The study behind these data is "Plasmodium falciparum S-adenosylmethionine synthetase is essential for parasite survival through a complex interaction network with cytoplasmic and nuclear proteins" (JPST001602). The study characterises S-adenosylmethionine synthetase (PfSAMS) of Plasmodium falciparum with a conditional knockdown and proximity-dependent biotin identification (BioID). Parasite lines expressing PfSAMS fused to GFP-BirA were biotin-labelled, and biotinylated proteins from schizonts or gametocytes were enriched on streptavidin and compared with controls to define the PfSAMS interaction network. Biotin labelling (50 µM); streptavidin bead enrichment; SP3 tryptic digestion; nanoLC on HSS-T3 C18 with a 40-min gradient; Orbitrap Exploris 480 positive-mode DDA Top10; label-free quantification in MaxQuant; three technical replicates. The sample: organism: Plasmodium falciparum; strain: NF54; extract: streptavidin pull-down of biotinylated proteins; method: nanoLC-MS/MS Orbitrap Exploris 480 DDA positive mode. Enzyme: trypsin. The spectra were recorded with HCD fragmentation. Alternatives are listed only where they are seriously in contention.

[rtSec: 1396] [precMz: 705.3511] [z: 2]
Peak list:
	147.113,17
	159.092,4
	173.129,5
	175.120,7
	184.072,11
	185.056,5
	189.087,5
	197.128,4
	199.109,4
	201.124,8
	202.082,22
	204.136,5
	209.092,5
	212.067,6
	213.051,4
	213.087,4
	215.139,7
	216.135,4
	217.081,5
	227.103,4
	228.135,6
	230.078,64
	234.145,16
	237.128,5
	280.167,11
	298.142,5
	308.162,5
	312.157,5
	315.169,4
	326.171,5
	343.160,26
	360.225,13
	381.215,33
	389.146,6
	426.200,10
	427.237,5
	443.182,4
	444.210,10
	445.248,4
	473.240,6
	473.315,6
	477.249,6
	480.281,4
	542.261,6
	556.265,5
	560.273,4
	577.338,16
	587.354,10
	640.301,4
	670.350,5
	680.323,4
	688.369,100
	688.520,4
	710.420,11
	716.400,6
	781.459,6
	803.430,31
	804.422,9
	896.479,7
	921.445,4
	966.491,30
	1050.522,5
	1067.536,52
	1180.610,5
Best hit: NDITYSENLNVK
ID confidence: confident
Elemental formula: C60H96N16O23 | Mass error: +3.0 ppm | Bond coverage: 9 of 11 | Measured neutral mass: 1408.688 Da | Order taken from the database: N1-D2, N10-V11
Annotated peaks: y1 (147.113), int(SE-28) (189.087), int(IT-18) (197.128), a2 (202.082), b2-18 (212.067), b2-17 (213.051), int(IT) (215.139), int(SE) (217.081), int(NL) (228.135), b2 (230.078), a3 (315.169), b3 (343.160), y3 (360.225), b4-18 (426.200), b4 (444.210), y4 (473.315), y5 (587.354), y6 (716.400), y7 (803.430), y8 (966.491), y9-17 (1050.522), y9 (1067.536), y10 (1180.610)